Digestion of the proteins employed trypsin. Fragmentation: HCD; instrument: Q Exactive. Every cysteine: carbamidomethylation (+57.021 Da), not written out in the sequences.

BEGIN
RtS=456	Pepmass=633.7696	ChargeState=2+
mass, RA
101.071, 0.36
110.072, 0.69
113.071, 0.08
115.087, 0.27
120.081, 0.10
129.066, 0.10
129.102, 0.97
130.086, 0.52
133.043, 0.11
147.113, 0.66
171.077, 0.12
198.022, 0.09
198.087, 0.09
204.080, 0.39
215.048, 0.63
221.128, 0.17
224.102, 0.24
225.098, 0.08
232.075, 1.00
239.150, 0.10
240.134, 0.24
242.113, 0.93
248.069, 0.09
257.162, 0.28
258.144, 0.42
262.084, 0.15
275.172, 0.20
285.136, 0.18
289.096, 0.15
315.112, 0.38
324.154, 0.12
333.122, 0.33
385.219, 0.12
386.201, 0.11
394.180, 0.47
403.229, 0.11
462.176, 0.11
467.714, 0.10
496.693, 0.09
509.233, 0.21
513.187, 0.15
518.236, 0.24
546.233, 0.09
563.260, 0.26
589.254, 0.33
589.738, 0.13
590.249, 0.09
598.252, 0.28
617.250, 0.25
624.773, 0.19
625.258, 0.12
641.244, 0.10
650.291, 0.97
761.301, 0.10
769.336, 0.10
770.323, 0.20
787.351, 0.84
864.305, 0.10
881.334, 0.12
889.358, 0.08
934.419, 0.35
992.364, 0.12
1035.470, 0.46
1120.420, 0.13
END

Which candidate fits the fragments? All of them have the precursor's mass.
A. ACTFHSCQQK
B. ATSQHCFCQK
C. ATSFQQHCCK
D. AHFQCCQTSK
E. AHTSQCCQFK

ACTFHSCQQK, labeled A. b and y ions with a match: 19 for A, 6 for B, 3 for C, 3 for D and 3 for E.

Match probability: 0.99
Fragment ions: 147.11 y(1); 275.17 y(2); 403.23 y(3); 563.26 y(4); 650.29 y(5); 787.35 y(6); 394.18 y(6)^2; 934.42 y(7); 467.71 y(7)^2; 1035.47 y(8); 518.24 y(8)^2; 598.25 y(9)^2; 232.08 b(2); 333.12 b(3); 617.25 b(5); 864.31 b(7); 992.36 b(8); 496.69 b(8)^2; 1120.42 b(9); 129.10 y(1)-H2O; 130.09 y(1)-NH3; 257.16 y(2)-H2O; 258.14 y(2)-NH3; 385.22 y(3)-H2O; 386.20 y(3)-NH3; 546.23 y(4)-NH3; 769.34 y(6)-H2O; 770.32 y(6)-NH3; 509.23 y(8)-H2O^2; 589.74 y(9)-NH3^2; 315.11 b(3)-H2O; 462.18 b(4)-H2O; 204.08 a(2); 589.25 a(5); 625.26 parent-NH3^2; 225.10 int HS; 248.07 int SC; 262.08 int CT; 285.14 int FH; 289.10 int CQ; 513.19 int HSCQ; 101.07 Imm-Q; 110.07 Imm-H; 120.08 Imm-F; 133.04 Imm-C(cam)